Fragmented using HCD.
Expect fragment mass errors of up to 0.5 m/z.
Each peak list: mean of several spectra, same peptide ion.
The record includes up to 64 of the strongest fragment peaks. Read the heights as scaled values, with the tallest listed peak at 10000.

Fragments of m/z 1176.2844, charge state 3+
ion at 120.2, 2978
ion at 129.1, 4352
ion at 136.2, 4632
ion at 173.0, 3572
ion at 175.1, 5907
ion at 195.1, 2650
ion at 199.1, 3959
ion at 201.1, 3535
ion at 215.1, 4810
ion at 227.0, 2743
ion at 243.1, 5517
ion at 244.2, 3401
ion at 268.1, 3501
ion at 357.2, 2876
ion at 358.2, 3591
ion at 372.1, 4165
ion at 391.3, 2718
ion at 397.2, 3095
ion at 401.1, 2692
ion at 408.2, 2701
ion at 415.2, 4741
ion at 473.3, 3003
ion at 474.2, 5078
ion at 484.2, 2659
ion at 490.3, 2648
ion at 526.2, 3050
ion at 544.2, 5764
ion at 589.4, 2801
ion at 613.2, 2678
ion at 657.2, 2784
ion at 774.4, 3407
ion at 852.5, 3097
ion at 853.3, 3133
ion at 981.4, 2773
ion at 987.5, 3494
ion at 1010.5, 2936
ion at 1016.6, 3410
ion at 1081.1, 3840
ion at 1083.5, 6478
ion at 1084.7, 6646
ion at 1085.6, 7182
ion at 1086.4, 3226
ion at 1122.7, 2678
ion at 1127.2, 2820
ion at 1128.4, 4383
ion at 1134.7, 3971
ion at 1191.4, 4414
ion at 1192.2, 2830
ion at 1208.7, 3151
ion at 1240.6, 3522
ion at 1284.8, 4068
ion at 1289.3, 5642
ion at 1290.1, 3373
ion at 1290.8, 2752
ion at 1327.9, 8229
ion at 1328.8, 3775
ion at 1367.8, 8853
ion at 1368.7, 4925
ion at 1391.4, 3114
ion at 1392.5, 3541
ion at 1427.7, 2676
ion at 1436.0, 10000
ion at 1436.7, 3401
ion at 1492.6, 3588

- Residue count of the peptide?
  32 residues long.

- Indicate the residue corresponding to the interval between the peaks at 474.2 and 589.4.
  They sit 115.2 apart, and that matches aspartate (D) (residue mass 115.0).

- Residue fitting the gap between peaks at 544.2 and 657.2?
  The residue matching the gap of 113.0 is leucine or isoleucine (L/I), residue mass 113.1.

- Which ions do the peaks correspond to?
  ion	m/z
y26++	1436.0
y12	1367.8
y24++	1327.9
y1	175.1
b5	544.2
y4	474.2
y12 13C	1368.7
b4	415.2
y21++	1191.4
y20++	1134.7
y27++	1492.6
b2	173.0
y25++	1392.5
y22++	1240.6
y18++	1016.6
b4-H2O	397.2
b5-H2O	526.2
y5	589.4
b6	657.2

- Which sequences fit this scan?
  ATLEEISESSVIVHLVDISHPLAQQQIDAVER [99%]

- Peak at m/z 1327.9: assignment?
  The identity of the m/z 1327.9 peak is y24++: the last 24 residues (SSVIVHLVDISHPLAQQQIDAVER), charge 2+.